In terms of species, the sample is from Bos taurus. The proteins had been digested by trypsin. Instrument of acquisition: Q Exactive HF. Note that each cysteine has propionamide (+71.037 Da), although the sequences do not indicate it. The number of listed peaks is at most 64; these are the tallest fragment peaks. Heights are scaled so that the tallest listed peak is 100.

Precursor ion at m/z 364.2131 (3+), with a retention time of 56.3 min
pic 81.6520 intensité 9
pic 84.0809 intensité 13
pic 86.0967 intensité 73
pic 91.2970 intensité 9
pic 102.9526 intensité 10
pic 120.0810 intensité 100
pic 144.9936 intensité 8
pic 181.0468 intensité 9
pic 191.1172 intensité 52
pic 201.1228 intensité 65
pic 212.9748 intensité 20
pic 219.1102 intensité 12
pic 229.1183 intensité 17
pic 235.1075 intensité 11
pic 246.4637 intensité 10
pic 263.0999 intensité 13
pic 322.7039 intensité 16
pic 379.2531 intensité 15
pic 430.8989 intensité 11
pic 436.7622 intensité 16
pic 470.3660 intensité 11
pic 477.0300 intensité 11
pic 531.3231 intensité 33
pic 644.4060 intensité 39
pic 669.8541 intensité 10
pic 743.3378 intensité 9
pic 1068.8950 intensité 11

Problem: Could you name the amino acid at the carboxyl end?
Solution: K = lysine.

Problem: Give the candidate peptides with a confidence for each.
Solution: AFDIIDRLK (prob. 99%)

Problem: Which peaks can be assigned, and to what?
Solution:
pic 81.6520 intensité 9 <n/a>
pic 84.0809 intensité 13 <immonium K-NH3>
pic 86.0967 intensité 73 <immonium L/I>
pic 91.2970 intensité 9 <n/a>
pic 102.9526 intensité 10 <n/a>
pic 120.0810 intensité 100 <immonium F>
pic 144.9936 intensité 8 <n/a>
pic 181.0468 intensité 9 <n/a>
pic 191.1172 intensité 52 <a2+>
pic 201.1228 intensité 65 <int. DI-CO>
pic 212.9748 intensité 20 <n/a>
pic 219.1102 intensité 12 <b2+>
pic 229.1183 intensité 17 <int. DI>
pic 235.1075 intensité 11 <int. FD-CO>
pic 246.4637 intensité 10 <n/a>
pic 263.0999 intensité 13 <int. FD>
pic 322.7039 intensité 16 <y5++>
pic 379.2531 intensité 15 <y6++>
pic 430.8989 intensité 11 <n/a>
pic 436.7622 intensité 16 <y7++>
pic 470.3660 intensité 11 <n/a>
pic 477.0300 intensité 11 <n/a>
pic 531.3231 intensité 33 <y4+>
pic 644.4060 intensité 39 <y5+>
pic 669.8541 intensité 10 <n/a>
pic 743.3378 intensité 9 <n/a>
pic 1068.8950 intensité 11 <n/a>

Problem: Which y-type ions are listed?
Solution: y4, y5, y6 and y7.

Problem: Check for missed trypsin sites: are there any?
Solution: n = 1; after R7.

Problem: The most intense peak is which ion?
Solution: You are looking at immonium F at m/z 120.0810, which corresponds to the immonium ion of phenylalanine.